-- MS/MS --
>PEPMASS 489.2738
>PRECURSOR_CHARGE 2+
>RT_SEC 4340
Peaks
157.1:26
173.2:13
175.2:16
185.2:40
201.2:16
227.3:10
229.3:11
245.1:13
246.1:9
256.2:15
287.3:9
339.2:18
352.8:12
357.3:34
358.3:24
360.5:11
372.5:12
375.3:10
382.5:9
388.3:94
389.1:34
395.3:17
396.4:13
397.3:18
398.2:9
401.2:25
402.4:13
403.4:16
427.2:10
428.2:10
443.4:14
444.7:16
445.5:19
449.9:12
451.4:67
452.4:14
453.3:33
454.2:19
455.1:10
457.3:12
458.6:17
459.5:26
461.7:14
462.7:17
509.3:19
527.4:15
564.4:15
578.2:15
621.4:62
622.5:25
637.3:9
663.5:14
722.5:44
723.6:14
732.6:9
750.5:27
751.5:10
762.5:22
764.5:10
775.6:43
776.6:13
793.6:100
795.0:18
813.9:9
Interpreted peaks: 175.2 -> y1; 451.4 -> y3; 564.4 -> y4; 621.4 -> y5; 722.5 -> y6; 793.6 -> y7; 185.2 -> b2; 256.2 -> b3; 357.3 -> b4; 527.4 -> b6; 287.3 -> y2-NH3; 452.4 -> y3 M+1; 622.5 -> y5 M+1; 723.6 -> y6 M+1
Peptide: ALATGIFER (99%)
Formula: C44H72N12O13 | Calculated monoisotopic mass: 976.5342 Da | Precursor mass error: -1.2 ppm | Bonds covered: 6 of 8 | Measured neutral mass: 976.533 Da | Order not fixed by the main ion series: A1-L2, F7-E8

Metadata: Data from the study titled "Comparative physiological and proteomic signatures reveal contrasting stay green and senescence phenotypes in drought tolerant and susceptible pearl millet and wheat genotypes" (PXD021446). Species listed for the study: Triticum aestivum and [Pennisetum] glaucum subsp. monodii. Proteins were proteolysed with trypsin. Acquisition details: instrument LTQ Orbitrap Elite, fragmentation CID. Fragment tolerance: 0.5 m/z.